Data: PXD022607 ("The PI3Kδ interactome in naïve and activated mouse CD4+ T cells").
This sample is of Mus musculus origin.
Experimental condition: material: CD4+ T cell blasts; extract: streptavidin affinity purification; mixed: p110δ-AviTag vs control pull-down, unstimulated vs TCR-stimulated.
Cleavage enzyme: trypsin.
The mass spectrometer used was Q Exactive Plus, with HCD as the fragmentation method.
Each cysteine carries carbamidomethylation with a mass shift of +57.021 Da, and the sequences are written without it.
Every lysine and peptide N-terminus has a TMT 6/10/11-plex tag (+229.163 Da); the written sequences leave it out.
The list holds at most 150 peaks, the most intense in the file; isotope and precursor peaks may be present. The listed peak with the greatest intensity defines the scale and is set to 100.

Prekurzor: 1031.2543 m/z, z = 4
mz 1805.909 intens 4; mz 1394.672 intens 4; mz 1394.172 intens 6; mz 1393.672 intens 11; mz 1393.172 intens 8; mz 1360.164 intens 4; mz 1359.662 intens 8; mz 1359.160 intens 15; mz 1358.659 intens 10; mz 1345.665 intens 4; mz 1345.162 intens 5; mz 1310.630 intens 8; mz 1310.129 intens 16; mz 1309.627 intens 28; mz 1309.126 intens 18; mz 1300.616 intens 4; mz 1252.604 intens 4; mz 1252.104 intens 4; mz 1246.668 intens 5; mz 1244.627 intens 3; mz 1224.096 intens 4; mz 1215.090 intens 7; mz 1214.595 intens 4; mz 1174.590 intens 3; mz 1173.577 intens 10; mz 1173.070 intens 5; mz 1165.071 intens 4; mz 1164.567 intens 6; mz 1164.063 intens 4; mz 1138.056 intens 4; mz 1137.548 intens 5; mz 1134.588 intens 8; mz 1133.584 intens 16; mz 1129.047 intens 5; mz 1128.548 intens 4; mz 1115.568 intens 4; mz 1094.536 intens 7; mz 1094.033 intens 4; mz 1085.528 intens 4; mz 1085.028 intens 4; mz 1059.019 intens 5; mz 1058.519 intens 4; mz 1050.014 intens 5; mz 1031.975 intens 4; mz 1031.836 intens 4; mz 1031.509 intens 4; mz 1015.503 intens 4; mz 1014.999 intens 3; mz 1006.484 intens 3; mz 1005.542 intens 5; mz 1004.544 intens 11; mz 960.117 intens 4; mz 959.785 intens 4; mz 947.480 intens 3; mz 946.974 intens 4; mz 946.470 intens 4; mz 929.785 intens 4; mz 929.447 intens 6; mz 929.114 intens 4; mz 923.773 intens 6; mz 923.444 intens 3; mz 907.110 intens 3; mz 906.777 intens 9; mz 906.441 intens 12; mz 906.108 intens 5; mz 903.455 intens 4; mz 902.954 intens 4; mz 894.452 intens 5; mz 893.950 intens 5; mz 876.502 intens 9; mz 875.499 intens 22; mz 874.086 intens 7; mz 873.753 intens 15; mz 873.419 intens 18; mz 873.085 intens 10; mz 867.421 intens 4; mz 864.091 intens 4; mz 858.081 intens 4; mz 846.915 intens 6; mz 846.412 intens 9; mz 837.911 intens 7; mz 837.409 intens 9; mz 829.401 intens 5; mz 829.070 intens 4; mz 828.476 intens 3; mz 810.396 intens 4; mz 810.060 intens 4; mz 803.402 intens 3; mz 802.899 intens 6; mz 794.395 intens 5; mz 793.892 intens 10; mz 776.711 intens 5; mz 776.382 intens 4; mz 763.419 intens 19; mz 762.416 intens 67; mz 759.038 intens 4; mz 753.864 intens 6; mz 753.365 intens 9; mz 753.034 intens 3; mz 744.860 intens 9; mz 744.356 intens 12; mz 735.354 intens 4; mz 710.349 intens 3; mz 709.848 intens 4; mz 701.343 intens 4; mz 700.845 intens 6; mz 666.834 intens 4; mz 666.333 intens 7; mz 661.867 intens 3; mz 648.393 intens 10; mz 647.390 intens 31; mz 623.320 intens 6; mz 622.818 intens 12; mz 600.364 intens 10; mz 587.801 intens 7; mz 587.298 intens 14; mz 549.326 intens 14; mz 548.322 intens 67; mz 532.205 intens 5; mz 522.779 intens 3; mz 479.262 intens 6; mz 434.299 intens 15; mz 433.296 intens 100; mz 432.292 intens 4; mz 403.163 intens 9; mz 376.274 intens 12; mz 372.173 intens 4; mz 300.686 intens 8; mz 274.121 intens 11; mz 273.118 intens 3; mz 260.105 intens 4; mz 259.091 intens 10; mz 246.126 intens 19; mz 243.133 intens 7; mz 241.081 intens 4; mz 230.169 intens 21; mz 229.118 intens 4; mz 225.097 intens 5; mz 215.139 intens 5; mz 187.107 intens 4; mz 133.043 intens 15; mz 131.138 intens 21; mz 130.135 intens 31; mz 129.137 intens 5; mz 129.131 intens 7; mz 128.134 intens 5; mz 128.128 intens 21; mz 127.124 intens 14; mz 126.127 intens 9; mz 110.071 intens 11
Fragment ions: 376.274 y(1) +K, 433.296 y(2) +G, 548.322 y(3) +D, 647.390 y(4) +V, 762.416 y(5) +D, 875.499 y(6) +I, 1004.544 y(7) +E, 1133.584 y(8) +E, 1246.668 y(9) +I, 744.356 y(19)^3, 600.364 b(3) +RVD, 300.686 b(3)^2, 828.476 b(5) +VE, 479.262 b(6)^2 +E, 522.779 b(7)^2 +S, 587.298 b(8)^2 +E, 1244.627 b(9) +A, 622.818 b(9)^2, 666.333 b(10)^2 +S, 709.848 b(11)^2 +S, 753.365 b(12)^2 +S, 802.899 b(13)^2 +V, 846.412 b(14)^2 +S, 902.954 b(15)^2 +I, 946.470 b(16)^2 +S, 1014.999 b(17)^2 +H, 1058.519 b(18)^2 +S, 1094.033 b(19)^2 +A, 1137.548 b(20)^2 +S, 1173.070 b(21)^2 +A, 1252.104 b(23)^2 +TG, 1309.126 b(24)^2 +N, 873.085 b(24)^3, 1358.659 b(25)^2 +V, 906.108 b(25)^3, 1115.568 y(8)-18, 700.845 b(11)-18^2, 793.892 b(13)-18^2, 837.409 b(14)-18^2, 893.950 b(15)-18^2, 1006.484 b(17)-17^2, 1085.028 b(19)-18^2, 1128.548 b(20)-18^2, 1164.063 b(21)-18^2, 1214.595 b(22)-18^2, 1215.090 b(22)-17^2, 187.107 int(SV), 215.139 int(IE-28), 225.097 int(SH), 229.118 int(VE), 241.081 int(EE-18), 243.133 int(IE), 246.126 int(CI-28), 259.091 int(EE), 260.105 int(VC), 273.118 int(TGN), 274.121 int(CI), 372.173 int(IEE), 403.163 int(CIE), 532.205 int(CIEE), 110.071 immonium H, 133.043 immonium C(cam), 230.169 cleaved tag, 126.127 reporter, 127.124 reporter, 128.128 reporter, 128.134 reporter, 129.131 reporter, 129.137 reporter, 130.135 reporter, 131.138 reporter, 434.299 y(2) 13C, 549.326 y(3) 13C, 587.801 b(8)^2 13C, 623.320 b(9)^2 13C, 648.393 y(4) 13C, 666.834 b(10)^2 13C, 701.343 b(11)-18^2 13C, 710.349 b(11)^2 13C, 753.864 b(12)^2 13C, 763.419 y(5) 13C, 794.395 b(13)-18^2 13C, 803.402 b(13)^2 13C, 837.911 b(14)-18^2 13C, 846.915 b(14)^2 13C, 873.419 b(24)^3 13C, 873.753 b(24)^3 13C2, 874.086 b(24)^3 13C3, 876.502 y(6) 13C, 894.452 b(15)-18^2 13C, 903.455 b(15)^2 13C, 906.441 b(25)^3 13C, 906.777 b(25)^3 13C2, 907.110 b(25)^3 13C3, 946.974 b(16)^2 13C, 947.480 b(16)^2 13C2, 1005.542 y(7) 13C, 1015.503 b(17)^2 13C, 1059.019 b(18)^2 13C, 1085.528 b(19)-18^2 13C, 1094.536 b(19)^2 13C, 1129.047 b(20)-18^2 13C, 1134.588 y(8) 13C, 1138.056 b(20)^2 13C, 1164.567 b(21)-18^2 13C, 1165.071 b(21)-18^2 13C2, 1173.577 b(21)^2 13C, 1252.604 b(23)^2 13C, 1309.627 b(24)^2 13C, 1310.129 b(24)^2 13C2, 1310.630 b(24)^2 13C3, 1359.160 b(25)^2 13C, 1359.662 b(25)^2 13C2, 1360.164 b(25)^2 13C3
Peptide call: RVDVEESEASSSVSISHSASATGNVCIEEIDVDGK
Certainty: confident
PTMs: only the fixed ones; Calculated monoisotopic mass: 4121.0112 Da; Neutral mass: 4120.988 Da; Stretches of unproven order: R1-D3, V4-E5, T22-G23